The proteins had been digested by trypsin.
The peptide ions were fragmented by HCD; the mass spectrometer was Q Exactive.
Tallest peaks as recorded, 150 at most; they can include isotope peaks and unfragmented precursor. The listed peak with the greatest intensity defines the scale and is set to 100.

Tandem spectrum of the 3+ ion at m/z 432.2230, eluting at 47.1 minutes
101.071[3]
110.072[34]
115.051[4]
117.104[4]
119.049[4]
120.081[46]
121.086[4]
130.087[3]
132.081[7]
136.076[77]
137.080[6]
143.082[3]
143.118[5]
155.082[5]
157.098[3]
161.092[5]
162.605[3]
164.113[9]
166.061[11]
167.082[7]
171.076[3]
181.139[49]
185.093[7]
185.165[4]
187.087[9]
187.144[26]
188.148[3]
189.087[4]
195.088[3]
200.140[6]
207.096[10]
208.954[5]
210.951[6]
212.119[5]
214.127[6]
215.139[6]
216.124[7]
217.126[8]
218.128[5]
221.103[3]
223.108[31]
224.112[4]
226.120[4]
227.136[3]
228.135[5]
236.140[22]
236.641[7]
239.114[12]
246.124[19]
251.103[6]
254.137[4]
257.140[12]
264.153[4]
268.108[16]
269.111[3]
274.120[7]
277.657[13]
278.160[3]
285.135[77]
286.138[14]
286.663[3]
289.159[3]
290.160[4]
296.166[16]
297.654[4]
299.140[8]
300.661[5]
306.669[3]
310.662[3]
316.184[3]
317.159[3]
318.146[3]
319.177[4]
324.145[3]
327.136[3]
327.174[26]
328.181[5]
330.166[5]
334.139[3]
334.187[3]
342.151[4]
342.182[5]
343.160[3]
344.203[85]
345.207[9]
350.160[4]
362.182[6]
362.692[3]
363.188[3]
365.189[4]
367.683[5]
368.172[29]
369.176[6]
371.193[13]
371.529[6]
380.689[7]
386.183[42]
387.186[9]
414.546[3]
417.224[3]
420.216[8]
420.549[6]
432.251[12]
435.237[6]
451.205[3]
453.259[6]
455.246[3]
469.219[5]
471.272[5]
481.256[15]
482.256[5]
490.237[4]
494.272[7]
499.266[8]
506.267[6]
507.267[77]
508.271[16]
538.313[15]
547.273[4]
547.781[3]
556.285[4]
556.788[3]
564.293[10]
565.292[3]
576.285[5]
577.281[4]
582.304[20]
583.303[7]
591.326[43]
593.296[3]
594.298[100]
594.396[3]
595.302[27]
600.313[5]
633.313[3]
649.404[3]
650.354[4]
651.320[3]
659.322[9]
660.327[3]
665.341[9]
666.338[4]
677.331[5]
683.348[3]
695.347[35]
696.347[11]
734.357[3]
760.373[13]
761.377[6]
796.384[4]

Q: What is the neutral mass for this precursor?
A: Result 1293.647 Da; calc: (m/z − 1.00728) × 3.

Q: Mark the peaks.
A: 181.139 y1 +R[Label:13C(6)], 344.203 y2 +Y, 507.267 y3 +Y, 254.137 y3^2+, 594.298 y4 +S, 297.654 y4^2+, 695.347 y5 +T, 455.246 y7^2+ +IT, 285.135 b2 +FH, 386.183 b3 +T, 499.266 b4 +I, 600.313 b5 +T, 300.661 b5^2+, 164.113 y1-17, 327.174 y2-17, 490.237 y3-17, 576.285 y4-18, 677.331 y5-18, 368.172 b3-18, 481.256 b4-18, 582.304 b5-18, 683.348 b6-18, 342.182 b6-18^2+, 257.140 a2, 471.272 a4, 161.092 TS-28 internal, 171.076 TS-18 internal, 187.144 TI-28 internal, 189.087 TS internal, 215.139 TI internal, 221.103 HT-18 internal, 223.108 SY-28 internal, 239.114 HT internal, 251.103 SY internal, 299.140 YY-28 internal, 327.136 YY internal, 110.072 H immonium, 120.081 F immonium, 136.076 Y immonium, 121.086 F immonium isotope, 137.080 Y immonium isotope, 188.148 TI-28 internal isotope, 224.112 SY-28 internal isotope, 286.138 b2 isotope, 328.181 y2-17 isotope, 345.207 y2 isotope, 369.176 b3-18 isotope, 387.186 b3 isotope, 482.256 b4-18 isotope, 508.271 y3 isotope, 583.303 b5-18 isotope, 595.302 y4 isotope, 696.347 y5 isotope

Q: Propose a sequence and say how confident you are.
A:
1. FHTITTSYYR[Label:13C(6)], high